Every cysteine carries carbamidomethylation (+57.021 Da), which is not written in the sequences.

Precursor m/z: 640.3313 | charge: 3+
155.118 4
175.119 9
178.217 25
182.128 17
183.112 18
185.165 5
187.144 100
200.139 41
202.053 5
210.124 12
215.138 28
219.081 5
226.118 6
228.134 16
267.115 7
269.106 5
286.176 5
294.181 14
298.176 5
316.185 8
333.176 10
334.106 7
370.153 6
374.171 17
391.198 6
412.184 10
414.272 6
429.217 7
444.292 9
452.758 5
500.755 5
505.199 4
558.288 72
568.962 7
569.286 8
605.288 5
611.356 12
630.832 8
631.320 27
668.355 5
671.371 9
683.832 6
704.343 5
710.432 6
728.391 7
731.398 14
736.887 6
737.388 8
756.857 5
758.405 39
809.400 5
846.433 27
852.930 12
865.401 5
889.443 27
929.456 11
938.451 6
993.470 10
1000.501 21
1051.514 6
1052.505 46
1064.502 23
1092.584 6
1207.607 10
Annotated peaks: y2 +FK = 294.181; y5 +GFI = 611.356; y8++ +GHV = 452.758; y10 +ST = 1092.584; y11 +D = 1207.607; y12++ +K = 668.355; y13++ +H = 736.887; y15++ +TM = 852.930; b2 +TI = 215.138; b3 +T = 316.185; b11++ = 605.288; b3-H2O = 298.176; b4-H2O = 429.217; b7-H2O = 809.400; a2 = 187.144; int. TMH = 370.153; y13++ isotope = 737.388
What it could be:
1. TITMHKDSTGHVGFIFK (secure)
Mods: none | Monoisotopic mass: 1917.9771 Da | Intensity explained: 27% | Bond coverage: 10 of 16 | Protein's organism: Homo sapiens | Measured neutral mass: 1917.972 Da
Another precursor seems to contribute: QVYMSLPQGEK, charge 2, m/z 640.32; its peaks: b2 = 228.134; y3 = 333.176; b3 = 391.198; y5 = 558.288; y6 = 671.371; y7 = 758.405; y8 = 889.443; y9 = 1052.505

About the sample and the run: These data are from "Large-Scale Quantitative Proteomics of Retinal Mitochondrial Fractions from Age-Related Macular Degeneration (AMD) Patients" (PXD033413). The sample originates from Homo sapiens. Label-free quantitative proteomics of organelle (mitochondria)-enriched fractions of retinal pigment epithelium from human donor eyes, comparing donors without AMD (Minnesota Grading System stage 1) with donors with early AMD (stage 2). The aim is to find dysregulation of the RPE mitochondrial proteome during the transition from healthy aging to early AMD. Recorded for this sample: material: retinal pigment epithelium, organelle-enriched fraction; clinical group: no AMD (Minnesota Grading System stage 1). The protein sample was treated with trypsin for digestion. Data acquired on Orbitrap Fusion Lumos.